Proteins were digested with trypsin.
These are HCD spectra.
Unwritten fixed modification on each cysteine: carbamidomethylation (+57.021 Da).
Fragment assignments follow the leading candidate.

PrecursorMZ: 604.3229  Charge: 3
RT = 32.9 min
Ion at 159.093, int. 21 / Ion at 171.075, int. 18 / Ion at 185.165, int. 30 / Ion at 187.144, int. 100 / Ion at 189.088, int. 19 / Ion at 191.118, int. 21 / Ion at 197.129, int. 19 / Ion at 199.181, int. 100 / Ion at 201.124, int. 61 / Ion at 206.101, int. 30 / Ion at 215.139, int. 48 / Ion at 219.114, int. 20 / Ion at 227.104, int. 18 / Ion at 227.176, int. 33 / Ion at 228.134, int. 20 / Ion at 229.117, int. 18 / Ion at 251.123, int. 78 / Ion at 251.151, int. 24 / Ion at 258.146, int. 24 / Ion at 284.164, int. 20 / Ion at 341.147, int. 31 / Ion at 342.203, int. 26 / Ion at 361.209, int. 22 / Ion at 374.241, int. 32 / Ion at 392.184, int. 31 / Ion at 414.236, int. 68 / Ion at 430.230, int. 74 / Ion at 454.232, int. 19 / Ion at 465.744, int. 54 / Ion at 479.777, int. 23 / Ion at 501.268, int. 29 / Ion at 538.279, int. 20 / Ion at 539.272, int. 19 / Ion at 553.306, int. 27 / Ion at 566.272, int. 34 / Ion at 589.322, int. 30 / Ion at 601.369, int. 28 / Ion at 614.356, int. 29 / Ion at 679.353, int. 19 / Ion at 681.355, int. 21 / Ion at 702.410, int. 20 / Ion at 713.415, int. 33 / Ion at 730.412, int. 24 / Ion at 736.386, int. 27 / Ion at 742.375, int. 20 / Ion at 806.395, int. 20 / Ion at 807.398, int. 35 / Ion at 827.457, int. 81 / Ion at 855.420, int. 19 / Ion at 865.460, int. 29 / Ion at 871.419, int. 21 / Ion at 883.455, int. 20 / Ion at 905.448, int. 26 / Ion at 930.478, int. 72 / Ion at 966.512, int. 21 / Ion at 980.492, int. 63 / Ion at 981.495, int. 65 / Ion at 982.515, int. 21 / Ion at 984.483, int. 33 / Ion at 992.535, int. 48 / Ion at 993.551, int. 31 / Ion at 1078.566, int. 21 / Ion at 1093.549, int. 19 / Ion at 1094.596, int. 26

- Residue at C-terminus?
  It is lysine (K).

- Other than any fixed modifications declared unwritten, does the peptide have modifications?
  No, nothing to report.

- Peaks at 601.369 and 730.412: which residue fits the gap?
  Taking the difference yields 129.043, in agreement with glutamate (E), residue mass 129.043.

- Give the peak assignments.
  159.093 -> immonium W; 258.146 -> y2-NH3; 374.241 -> y3; 414.236 -> y7^2; 538.279 -> a4; 566.272 -> b4; 601.369 -> y5; 679.353 -> b5; 730.412 -> y6; 736.386 -> b6; 827.457 -> y7; 883.455 -> b7; 984.483 -> b8

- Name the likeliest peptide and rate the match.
  IWEHLGFTPENIVQK
Certainty: very strong
Next best: none in contention

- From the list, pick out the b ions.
  b4, b5, b6, b7 and b8.

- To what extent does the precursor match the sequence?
  Calculated m/z: 604.3211; error: +3.0 ppm.